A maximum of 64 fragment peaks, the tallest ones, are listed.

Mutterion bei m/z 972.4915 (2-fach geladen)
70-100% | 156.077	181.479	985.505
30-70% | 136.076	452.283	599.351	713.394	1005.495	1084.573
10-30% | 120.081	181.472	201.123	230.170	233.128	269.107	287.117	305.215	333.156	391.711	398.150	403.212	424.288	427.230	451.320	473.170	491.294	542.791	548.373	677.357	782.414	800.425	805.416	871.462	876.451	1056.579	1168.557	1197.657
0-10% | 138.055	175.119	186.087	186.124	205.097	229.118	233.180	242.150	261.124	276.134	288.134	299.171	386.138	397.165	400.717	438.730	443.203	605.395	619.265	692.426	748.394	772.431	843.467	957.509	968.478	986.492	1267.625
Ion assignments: 120.081 imm. F | 156.077 y1 | 186.087 internal AN | 205.097 internal GF | 242.150 internal LQ | 269.107 y2-18 | 276.134 internal FQ | 287.117 y2 | 299.171 internal LQG | 305.215 whole tag | 333.156 internal QGF | 397.165 y3-18 | 398.150 y3-17 | 424.288 a1 | 452.283 b1 | 599.351 b2 | 619.265 y5 | 713.394 b3 | 772.431 a4 | 782.414 b4-18 | 800.425 b4 | 843.467 a5 | 871.462 b5 | 957.509 a6 | 968.478 b6-17 | 985.505 b6 | 1056.579 a7 | 1084.573 b7 | 1197.657 b8
Candidate: (tmtpro)-FFNSANVLQGFQMH
Est. probability: 99%
Modified residues: a TMTpro tag on the N-terminus
Formula: C83[13C]7H131N21[15N]2O23S
Intensity explained: 55%
Cleavages seen: 11 of 13
Specificity: one end was not made by the enzyme

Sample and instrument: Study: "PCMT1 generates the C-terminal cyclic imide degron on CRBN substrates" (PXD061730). The study covers Homo sapiens and Mus musculus. Conditions of this sample: run type: fraction series; material: hippocampus; tmt channels: wild type and Crbn knockout mice (4 each); fraction: 14. Proteins were cut into peptides with trypsin. Run on Orbitrap Eclipse, fragmented with HCD.